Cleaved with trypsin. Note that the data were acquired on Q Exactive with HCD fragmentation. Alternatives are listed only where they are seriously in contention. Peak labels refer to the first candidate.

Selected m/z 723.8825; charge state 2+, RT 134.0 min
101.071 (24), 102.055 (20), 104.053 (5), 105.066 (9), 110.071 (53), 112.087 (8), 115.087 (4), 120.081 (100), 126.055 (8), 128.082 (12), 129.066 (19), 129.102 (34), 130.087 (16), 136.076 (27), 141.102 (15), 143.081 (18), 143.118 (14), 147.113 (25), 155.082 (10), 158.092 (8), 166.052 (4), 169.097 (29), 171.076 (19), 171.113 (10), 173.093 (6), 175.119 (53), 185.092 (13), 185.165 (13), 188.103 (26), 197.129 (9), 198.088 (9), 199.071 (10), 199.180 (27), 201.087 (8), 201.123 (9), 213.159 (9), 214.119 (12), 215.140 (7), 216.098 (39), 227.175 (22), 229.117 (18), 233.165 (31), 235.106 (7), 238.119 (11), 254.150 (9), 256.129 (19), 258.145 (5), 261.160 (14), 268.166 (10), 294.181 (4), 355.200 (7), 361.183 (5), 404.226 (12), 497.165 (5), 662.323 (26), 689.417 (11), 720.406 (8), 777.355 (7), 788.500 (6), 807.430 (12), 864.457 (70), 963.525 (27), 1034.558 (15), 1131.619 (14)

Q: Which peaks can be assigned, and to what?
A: 175.12 = y1, 361.18 = y3, 720.41 = y6, 807.43 = y7, 404.23 = y7²⁺, 864.46 = y8, 963.53 = y9, 1034.56 = y10, 1131.62 = y11, 229.12 = b2, 158.09 = y1-NH3, 201.12 = a2, 238.12 = internal SPA-H2O, 256.13 = internal SPA, 268.17 = internal PAV, 355.20 = internal SPAV, 112.09 = immonium R-NH3, 120.08 = immonium F

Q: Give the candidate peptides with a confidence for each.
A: LDSPAVGSFVLADR
Match confidence: secure, 99%

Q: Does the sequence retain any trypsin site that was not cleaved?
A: Zero.

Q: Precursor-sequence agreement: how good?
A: Calculation gives m/z 723.8830, hence an error of -0.7 ppm.